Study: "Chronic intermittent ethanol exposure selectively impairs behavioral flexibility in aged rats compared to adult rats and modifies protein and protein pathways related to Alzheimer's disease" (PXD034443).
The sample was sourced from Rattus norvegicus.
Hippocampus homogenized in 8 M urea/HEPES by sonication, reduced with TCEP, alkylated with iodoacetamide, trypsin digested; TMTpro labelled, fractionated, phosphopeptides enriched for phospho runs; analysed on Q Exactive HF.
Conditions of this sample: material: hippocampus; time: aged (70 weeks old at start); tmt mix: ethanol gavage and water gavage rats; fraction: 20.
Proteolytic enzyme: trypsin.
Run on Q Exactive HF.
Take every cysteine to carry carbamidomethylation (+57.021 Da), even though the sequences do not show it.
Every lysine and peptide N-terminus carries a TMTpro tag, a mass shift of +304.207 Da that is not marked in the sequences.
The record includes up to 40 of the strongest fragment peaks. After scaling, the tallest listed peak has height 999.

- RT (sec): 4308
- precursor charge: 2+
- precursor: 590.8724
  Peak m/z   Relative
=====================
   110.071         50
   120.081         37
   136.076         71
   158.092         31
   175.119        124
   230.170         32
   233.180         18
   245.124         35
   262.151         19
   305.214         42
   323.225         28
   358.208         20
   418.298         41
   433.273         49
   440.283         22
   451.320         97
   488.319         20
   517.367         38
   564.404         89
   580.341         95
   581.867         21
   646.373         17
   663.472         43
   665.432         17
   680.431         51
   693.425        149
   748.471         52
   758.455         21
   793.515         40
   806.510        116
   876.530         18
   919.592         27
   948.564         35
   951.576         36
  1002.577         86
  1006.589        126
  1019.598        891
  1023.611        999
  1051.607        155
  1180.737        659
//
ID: QFLLLSR
Match probability: 0.99
Also possible: none found
Formula: C49[13C]7H94N12[15N]2O13 | Mass error: +0.2 ppm | Matched intensity: 33% | Bonds covered: 6 of 6 | Protein match: E3 ubiquitin-protein ligase HECTD3 (Hectd3, F1LVZ9) | Position in protein: 444-450 | Precursor neutral mass: 1179.730 Da | Stretches of unproven order: none
Peak labels:
imm(F) 120.081
y1-NH3+ 158.092
y1+ 175.119
y2-NH3+ 245.124
y2+ 262.151
cleaved tag 305.214
y3-NH3+ 358.208
b1+ 433.273
y4+ 488.319
b2+ 580.341
precursor-H2O++ 581.867
a3+ 665.432
b3+ 693.425
y6+ 748.471
b4+ 806.510
b5+ 919.592
precursor+ 1180.737